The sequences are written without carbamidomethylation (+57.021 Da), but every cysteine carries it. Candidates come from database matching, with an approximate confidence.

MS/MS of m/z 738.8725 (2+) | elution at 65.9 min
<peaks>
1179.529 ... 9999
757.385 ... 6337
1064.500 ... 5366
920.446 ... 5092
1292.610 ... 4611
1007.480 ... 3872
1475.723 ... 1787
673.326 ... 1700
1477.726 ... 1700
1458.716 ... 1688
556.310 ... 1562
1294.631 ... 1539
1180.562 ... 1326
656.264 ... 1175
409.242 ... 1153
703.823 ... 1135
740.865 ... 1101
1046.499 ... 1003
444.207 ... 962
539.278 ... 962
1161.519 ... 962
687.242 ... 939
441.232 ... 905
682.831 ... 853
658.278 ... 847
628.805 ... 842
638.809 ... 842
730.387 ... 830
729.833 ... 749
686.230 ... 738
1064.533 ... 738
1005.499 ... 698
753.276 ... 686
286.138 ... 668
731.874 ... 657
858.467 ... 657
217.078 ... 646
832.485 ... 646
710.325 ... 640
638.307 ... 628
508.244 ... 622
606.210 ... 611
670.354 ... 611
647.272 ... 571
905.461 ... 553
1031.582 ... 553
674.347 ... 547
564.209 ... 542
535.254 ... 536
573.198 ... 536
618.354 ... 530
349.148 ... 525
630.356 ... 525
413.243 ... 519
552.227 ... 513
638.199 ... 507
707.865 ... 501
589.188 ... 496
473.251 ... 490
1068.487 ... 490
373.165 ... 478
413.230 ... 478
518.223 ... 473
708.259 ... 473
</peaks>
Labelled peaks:
y3 +YVK	409.242
y4 +F	556.310
y5 +N	670.354
y6 +S	757.385
y7 +Y	920.446
y8 +S	1007.480
y9 +G	1064.500
y10 +D	1179.529
y11 +L	1292.610
b10	1068.487
y10-H2O	1161.519
y12-H2O^2	673.326
b6-H2O	539.278
internal-LDG	286.138
internal-SNF	349.148
Best match: LALDGSYSNFYVK
Probability correct: 99%
Alternatives: none found
Elemental formula: C69H101N15O21 | Calculated monoisotopic mass: 1475.7296 Da | Error: +0.5 ppm | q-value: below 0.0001 | From protein: Zona pellucida protein AX 1 (LOC109044961, A0A8C1W2W2) | Position in protein: 758-770 | Observed mass: 1475.730 Da

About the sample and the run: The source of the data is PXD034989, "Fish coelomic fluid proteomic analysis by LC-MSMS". Protein digestion was performed with trypsin. Data were collected on timsTOF Pro.